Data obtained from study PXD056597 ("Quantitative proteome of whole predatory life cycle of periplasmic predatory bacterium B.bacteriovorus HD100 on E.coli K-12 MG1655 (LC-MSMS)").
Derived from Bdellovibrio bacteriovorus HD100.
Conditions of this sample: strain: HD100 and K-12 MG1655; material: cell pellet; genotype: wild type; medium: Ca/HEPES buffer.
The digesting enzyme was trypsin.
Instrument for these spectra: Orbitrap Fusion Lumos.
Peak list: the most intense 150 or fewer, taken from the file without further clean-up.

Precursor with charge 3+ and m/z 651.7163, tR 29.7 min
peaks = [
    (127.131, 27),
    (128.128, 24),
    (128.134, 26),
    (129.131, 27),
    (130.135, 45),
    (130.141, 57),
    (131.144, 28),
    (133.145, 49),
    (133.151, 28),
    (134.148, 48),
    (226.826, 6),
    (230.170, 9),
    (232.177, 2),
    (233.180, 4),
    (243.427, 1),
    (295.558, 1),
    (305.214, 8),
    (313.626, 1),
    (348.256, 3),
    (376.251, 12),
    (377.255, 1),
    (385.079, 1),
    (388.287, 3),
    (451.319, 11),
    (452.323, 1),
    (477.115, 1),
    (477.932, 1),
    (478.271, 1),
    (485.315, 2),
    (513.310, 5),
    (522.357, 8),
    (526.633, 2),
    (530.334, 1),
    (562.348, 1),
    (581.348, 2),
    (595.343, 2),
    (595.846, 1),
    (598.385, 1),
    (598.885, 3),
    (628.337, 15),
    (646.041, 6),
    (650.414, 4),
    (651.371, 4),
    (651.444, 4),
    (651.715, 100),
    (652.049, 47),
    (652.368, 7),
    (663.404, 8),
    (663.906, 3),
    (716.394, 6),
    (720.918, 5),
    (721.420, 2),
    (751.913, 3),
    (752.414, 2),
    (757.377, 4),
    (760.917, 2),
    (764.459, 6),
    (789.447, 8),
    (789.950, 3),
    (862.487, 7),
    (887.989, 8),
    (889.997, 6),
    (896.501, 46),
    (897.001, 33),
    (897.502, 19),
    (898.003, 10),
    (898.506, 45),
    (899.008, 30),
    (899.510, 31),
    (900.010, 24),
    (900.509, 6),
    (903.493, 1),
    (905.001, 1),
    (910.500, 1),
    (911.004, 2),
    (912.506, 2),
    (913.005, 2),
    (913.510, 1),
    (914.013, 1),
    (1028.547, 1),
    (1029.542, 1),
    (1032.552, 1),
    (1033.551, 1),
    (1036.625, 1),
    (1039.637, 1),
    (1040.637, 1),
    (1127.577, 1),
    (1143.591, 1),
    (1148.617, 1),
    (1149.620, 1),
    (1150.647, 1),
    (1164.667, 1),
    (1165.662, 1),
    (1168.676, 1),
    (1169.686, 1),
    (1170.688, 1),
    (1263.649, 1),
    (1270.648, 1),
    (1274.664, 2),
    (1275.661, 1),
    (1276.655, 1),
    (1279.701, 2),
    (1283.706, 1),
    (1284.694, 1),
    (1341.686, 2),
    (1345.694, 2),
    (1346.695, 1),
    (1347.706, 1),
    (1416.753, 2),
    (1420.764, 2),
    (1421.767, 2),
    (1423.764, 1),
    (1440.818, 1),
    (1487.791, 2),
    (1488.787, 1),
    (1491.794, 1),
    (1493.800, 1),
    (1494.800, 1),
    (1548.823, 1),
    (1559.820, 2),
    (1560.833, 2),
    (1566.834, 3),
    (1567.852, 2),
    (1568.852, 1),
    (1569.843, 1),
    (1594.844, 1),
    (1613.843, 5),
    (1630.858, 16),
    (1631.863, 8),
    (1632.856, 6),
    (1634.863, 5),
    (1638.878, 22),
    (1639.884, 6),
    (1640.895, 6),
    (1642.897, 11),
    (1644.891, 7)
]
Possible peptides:
1) (+304.21)-AHDEK(+304.21)NQAK(+304.21) (confident)
Molecular formula: C66[13C]21H144N18[15N]6O25; Theoretical neutral mass: 1952.1261 Da; Explained intensity: 57%; Bond coverage: 7 of 8; Source protein: Small ribosomal subunit protein uS17 (rpsQ, Q6MJ23); Position in protein: 51-59; Precursor neutral mass: 1952.127 Da; Residues the ladder does not order: N6-Q7
Ions assigned: 451.32 y1 +K(+304.21), 522.36 y2 +A, 764.46 y4 +NQ, 598.89 y5^2 +K(+304.21), 663.40 y6^2 +E, 1440.82 y7 +D, 720.92 y7^2, 789.45 y8^2 +H, 526.63 y8^3, 376.25 b1 +(+304.21)-A, 513.31 b2 +H, 628.34 b3 +D, 757.38 b4 +E, 595.34 b5^2 +K(+304.21), 716.39 b7^2 +NQ, 751.91 b8^2 +A, 348.26 a1, 485.32 a2, 646.04 parent-NH3^3, 651.72 parent^3, 305.21 tag ion, 127.13 tag reporter, 128.13 tag reporter, 128.13 tag reporter, 129.13 tag reporter, 130.14 tag reporter, 130.14 tag reporter, 131.14 tag reporter, 133.15 tag reporter, 133.15 tag reporter, 134.15 tag reporter, 377.26 b1 13C, 452.32 y1 13C, 595.85 b5^2 13C, 652.05 parent^3 13C, 663.91 y6^2 13C, 721.42 y7^2 13C, 752.41 b8^2 13C, 789.95 y8^2 13C